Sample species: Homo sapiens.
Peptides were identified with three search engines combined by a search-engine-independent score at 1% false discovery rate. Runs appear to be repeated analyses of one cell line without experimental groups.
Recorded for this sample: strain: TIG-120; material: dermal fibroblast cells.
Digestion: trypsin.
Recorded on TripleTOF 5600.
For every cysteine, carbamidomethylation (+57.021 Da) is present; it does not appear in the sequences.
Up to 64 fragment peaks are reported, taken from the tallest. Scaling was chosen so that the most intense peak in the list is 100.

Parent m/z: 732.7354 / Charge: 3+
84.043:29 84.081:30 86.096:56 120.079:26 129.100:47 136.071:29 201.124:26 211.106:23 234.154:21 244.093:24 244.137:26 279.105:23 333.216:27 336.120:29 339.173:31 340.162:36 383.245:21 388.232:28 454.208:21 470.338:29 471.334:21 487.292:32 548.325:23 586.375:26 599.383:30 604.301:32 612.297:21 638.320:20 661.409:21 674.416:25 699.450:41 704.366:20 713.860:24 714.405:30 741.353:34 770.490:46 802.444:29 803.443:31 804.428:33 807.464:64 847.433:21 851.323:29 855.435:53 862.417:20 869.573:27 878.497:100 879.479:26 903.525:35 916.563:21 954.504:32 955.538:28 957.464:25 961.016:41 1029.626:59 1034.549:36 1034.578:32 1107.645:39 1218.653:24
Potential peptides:
#1 KFDSSYDRNTLVAIVVGVGR 90%
PTMs: none | Error: +6.6 ppm | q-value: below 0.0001 | Protein match: Peptidyl-prolyl cis-trans isomerase FKBP10 (FKBP10, Q96AY3)
Interpreted peaks: y15-H2O++ at 807.46 | immonium L/I at 86.10 | b15++ at 855.44 | y8 at 770.49 | y18++ at 961.02 | y7 at 699.45 | y19++ at 1034.55 | y5 at 487.29 | immonium K-NH3 at 84.08 | y4 at 388.23 | y9 at 869.57 | immonium F at 120.08 | y6 at 586.38 | b12++ at 713.86